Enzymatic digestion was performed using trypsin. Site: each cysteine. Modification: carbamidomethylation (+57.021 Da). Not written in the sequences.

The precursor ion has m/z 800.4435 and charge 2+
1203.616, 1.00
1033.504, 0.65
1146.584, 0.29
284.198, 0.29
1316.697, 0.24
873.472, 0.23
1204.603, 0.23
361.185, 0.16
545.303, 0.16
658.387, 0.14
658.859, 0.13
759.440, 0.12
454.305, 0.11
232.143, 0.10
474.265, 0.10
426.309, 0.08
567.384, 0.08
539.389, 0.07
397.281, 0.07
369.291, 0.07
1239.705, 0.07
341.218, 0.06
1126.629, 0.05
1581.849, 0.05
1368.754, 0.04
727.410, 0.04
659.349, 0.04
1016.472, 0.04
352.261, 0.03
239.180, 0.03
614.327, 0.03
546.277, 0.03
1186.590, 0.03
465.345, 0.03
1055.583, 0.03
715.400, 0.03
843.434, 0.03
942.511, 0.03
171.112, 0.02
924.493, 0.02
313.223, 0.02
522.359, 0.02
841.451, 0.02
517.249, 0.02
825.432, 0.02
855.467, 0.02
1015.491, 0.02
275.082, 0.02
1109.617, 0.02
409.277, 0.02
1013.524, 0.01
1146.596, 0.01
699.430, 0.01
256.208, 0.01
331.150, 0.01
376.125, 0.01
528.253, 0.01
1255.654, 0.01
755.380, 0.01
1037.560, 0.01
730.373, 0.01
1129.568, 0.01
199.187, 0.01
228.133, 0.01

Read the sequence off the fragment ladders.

The 2+ precursor ion, m/z 800.4435, has neutral mass 1598.872 Da.

Beginning at water plus a proton (19.018), read the y ions from the C-terminus:
y2 232.143: +213.125 = a gap, perhaps G + R, or N + V
y3 361.185: +129.042 = E
y4 474.265: +113.080 = L/I
y5 545.303: +71.038 = A
y6 658.387: +113.084 = L/I
y7 759.440: +101.053 = T
y8 873.472: +114.032 = N
y9 1033.504: +160.032 = C(+57.02)
y10 1146.596: +113.092 = L/I
y11 1203.616: +57.020 = G
y12 1316.697: +113.081 = L/I
Interval from the last y ion to the full peptide (MH+): 283.18 = residues not identified by this step

b series, N-terminal end first, starting from the mass of a proton (1.007):
b2 171.112: +170.105 = a gap, perhaps A + V, or G + L/I
b3 284.198: +113.086 = L/I
b4 397.281: +113.083 = L/I
b5 454.305: +57.024 = G
b6 567.384: +113.079 = L/I
b7 727.410: +160.026 = C(+57.02)
b8 841.451: +114.041 = N
b9 942.511: +101.060 = T
b10 1055.583: +113.072 = L/I
b11 1126.629: +71.046 = A
b12 1239.705: +113.076 = L/I
b13 1368.754: +129.049 = E
Delta (MH+ - H2O - last b): 213.12 = a gap, perhaps G + R, or N + V

What the steps support is (170.105 Da)LLGLCNTLALE(213.125 Da); they leave the rest open. Mass does not tell L from I, so L stands for either.

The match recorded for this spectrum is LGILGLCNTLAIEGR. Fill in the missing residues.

- LG: calculated 170.106, observed 170.105
- GR: calculated 213.123, observed 213.125
The peptide's calculated mass is 1598.881 Da.

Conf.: 99%
Fragment ions: y11 1203.616 | y9 1033.504 | b3 284.198 | y12 1316.697 | y8 873.472 | y11 M+1 1204.603 | y3 361.185 | y5 545.303 | y6 658.387 | y12^2 658.859 | y7 759.440 | b5 454.305 | y2 232.143 | y4 474.265 | a5 426.309 | b6 567.384 | a6 539.389 | b4 397.281 | a4 369.291 | b12 1239.705 | int(GILG) 341.218 | b11 1126.629 | b13 1368.754 | b7 727.410 | y12^2 M+1 659.349 | y9-NH3 1016.472 | y11-NH3 1186.590 | b10 1055.583 | y13^2 715.400 | b9 942.511 | b2 171.112 | b9-H2O 924.493 | b8 841.451 | y9^2 517.249 | y8-H2O 855.467 | y9-H2O 1015.491 | int(CN) 275.082 | b11-NH3 1109.617 | y10 1146.596 | a7 699.430 | a3 256.208 | int(CNT) 376.125 | b10-H2O 1037.560 | y10-NH3 1129.568